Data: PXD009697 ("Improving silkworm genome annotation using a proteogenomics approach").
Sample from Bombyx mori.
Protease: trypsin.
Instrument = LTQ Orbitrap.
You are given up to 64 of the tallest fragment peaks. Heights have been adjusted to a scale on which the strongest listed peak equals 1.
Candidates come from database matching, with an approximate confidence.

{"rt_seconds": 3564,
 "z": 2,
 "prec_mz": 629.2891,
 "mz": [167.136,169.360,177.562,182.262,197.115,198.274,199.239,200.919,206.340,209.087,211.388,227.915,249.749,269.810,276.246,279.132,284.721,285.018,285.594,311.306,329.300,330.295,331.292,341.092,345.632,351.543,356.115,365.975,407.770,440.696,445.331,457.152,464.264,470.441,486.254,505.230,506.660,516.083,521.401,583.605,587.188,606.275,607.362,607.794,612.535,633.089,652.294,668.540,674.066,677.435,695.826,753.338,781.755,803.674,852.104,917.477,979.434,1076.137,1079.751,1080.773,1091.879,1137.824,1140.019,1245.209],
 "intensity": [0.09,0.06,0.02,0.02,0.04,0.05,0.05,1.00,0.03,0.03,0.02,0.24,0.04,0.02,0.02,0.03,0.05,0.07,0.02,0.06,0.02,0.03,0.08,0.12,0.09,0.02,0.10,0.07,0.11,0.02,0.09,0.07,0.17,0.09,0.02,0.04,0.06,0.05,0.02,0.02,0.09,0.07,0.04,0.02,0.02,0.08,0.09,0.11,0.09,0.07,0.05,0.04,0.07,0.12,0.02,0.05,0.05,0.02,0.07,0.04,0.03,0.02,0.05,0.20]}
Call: unassigned
Observed mass: 1256.564 Da